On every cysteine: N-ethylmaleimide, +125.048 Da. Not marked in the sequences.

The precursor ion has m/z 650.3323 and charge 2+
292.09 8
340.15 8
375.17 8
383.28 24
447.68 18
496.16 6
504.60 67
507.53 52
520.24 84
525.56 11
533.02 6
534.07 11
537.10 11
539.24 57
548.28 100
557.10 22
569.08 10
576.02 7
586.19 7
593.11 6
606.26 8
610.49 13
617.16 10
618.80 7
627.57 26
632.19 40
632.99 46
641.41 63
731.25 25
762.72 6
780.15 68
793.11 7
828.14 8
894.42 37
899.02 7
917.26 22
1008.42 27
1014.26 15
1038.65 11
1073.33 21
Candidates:
  IIRHPNYNSW | secure, 99%
Molecular formula: C60H86N18O15; Calculated mass: 1298.6520 Da; Precursor mass error: -1.5 ppm; Intensity explained: 60%; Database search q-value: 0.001
Fragment assignments: 548.28 (b9++); 520.24 (b4+); 780.15 (y6+); 504.60 (b8++); 641.41 (prec-H2O++); 894.42 (b7+); 1008.42 (b8+); 731.25 (b6+); 383.28 (b3+); 917.26 (y7+); 1073.33 (y8+); 447.68 (b7++); 537.10 (y8++); 617.16 (b5+); 569.08 (y4+); 292.09 (y2+)

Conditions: For digestion, trypsin was used. Mass spectrometer: Orbitrap Fusion Lumos. Fragmentation method: CID. Expect fragment mass errors of up to 0.5 m/z.